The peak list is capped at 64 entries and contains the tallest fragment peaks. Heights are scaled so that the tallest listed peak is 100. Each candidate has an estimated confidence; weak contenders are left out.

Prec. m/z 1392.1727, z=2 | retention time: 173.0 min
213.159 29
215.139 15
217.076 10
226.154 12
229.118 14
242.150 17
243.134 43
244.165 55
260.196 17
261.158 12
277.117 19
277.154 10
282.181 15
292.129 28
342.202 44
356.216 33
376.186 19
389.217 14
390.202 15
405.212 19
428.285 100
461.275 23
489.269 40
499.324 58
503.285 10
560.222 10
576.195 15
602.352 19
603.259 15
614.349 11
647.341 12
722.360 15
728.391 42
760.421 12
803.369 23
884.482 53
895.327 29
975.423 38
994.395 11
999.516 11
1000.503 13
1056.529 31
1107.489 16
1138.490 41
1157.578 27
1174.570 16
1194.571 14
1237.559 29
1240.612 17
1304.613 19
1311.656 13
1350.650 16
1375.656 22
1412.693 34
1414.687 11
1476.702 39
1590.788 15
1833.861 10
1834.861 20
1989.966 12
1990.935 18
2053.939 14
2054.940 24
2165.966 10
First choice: IVEFLQGYDEITAM[+15.9949]TGDGVNDAPALK 0.99
Modifications: oxidation on M14 | Formula: C122H191N29O43S | Calculated mass: 2782.3371 Da | Matched intensity: 62% | Taxon: Danio rerio | Residues the ladder does not order: I1-V2, G7-Y8, D9-E10, G18-V19, P23-A24, L25-K26
Marked peaks: 213.159: b2 | 215.139: IT internal | 229.118: VE internal | 242.150: LQ internal | 243.134: EI internal | 260.196: y2 | 261.158: FL internal | 277.117: EF internal | 282.181: PAL internal | 342.202: b3 | 376.186: VEF internal | 389.217: FLQ internal | 390.202: EFL internal | 428.285: y4 | 461.275: a4 | 489.269: b4 | 499.324: y5 | 602.352: b5 | 614.349: y6 | 728.391: y7 | 884.482: y9 | 999.516: y10 | 1056.529: y11 | 1157.578: y12 | 1194.571: b10 | 1240.612: y13-CH4SO | 1304.613: y13 | 1311.656: y14-CH4SO | 1375.656: y14 | 1412.693: y15-CH4SO | 1476.702: y15 | 1833.861: y18 | 1834.861: y18 iso1 | 2053.939: y20 | 2054.940: y20 iso1

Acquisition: The analysed material came from Danio rerio. The sample: material: whole brain homogenate. Proteolysis: trypsin. Acquisition was done on Q Exactive.